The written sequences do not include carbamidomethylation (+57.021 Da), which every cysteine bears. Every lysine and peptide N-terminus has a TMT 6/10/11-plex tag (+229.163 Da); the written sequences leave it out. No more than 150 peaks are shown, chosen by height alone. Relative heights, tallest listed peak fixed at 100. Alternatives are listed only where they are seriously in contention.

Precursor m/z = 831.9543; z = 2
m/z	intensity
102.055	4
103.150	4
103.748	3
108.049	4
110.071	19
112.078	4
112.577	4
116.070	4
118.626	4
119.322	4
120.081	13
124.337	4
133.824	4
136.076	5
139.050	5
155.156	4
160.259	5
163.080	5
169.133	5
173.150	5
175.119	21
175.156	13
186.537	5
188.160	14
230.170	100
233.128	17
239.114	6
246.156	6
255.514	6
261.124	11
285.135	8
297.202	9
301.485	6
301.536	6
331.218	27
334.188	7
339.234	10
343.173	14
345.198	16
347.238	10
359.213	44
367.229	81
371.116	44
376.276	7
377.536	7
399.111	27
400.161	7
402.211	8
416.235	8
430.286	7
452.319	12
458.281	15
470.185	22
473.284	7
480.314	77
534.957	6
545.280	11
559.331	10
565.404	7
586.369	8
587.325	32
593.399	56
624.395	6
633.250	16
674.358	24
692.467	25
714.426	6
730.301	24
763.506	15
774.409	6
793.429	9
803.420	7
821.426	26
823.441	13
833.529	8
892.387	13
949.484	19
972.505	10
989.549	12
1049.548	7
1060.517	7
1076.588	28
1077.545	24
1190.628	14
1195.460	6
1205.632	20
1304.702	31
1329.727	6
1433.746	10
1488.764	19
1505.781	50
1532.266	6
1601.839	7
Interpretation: EVESFQQLLNAR
Probability: 0.99
Calculated monoisotopic mass: 1661.8940 Da | Error: +0.0 ppm | Backbone bonds with an ion: 10 of 11 | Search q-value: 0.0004 | Protein: Vacuolar protein sorting-associated protein 52 homolog (Vps52, Q8C754) | Organism: Mus musculus | Measured neutral mass: 1661.894 Da
Matched peaks:
ion	m/z
imm. E	102.055
imm. F	120.081
y1	175.119
cleaved tag	230.170
y2	246.156
a1	331.218
y3-NH3	343.173
b1	359.213
a2	430.286
b2	458.281
y4	473.284
a3	559.331
y5	586.369
b3	587.325
b4	674.358
y6	714.426
a5	793.429
b5-H2O	803.420
b5	821.426
precursor-NH3^2	823.441
b6	949.484
y8	989.549
a7	1049.548
b7-NH3	1060.517
y9	1076.588
b7	1077.545
b8	1190.628
y10	1205.632
y11	1304.702

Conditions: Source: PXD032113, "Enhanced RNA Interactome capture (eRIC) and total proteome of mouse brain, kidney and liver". The sample analysed here came from Mus musculus. Sample conditions: strain: C57BL/6J; genotype: wild type. The digest was prepared with trypsin. Instrument = Orbitrap Fusion Lumos.